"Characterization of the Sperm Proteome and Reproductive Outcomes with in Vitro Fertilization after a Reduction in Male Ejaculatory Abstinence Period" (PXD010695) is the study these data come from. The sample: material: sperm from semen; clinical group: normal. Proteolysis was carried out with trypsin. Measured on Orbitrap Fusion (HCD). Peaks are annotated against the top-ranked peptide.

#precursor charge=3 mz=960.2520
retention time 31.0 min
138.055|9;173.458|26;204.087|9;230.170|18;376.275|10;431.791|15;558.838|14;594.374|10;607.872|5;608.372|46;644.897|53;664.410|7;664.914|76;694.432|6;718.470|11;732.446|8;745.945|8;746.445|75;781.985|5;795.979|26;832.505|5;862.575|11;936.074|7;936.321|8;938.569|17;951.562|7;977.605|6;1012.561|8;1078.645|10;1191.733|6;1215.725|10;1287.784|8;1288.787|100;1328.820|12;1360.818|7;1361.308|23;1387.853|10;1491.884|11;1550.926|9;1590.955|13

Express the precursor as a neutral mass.
2877.734 Da, where the mass equals 3 times (m/z − 1.00728).

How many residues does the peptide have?
Peptide length = 17 residues.

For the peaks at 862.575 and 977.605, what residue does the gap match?
Subtraction gives 115.030, which matches the residue mass of aspartate (D) (115.027).

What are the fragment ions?
376.275: y1 +K[TMT6plex]; 862.575: y3 +K[TMT6plex]E; 431.791: y3²⁺; 977.605: y4 +D; 1078.645: y5 +T; 1191.733: y6 +L; 1288.787: y7 +P; 644.897: y7²⁺; 1387.853: y8 +V; 694.432: y8²⁺; 1550.926: y9 +Y; 832.505: y10²⁺ +I; 718.470: b2 +[TMT6plex]-MK[TMT6plex]; 558.838: b6²⁺; 1215.725: b7 +V; 608.372: b7²⁺; 1328.820: b8 +I; 664.914: b8²⁺; 1491.884: b9 +Y; 746.445: b9²⁺; 1590.955: b10 +V; 795.979: b10²⁺; 951.562: b13²⁺ +PLT; 230.170: tag ion

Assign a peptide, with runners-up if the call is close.
[TMT6plex]-MK[TMT6plex]PLMGVIYVPLTDK[TMT6plex]EK[TMT6plex]
Conf.: high

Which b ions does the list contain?
b2, b6, b7, b8, b9, b10 and b13.

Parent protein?
Protein-L-isoaspartate(D-aspartate) O-methyltransferase (PCMT1, P22061), residues 205 to 221.

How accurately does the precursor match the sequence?
The calculated m/z comes out at 960.2488, for an error of +3.3 ppm.

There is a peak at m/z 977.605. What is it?
m/z 977.605 is y4: the last 4 residues (DKEK), charge 1+.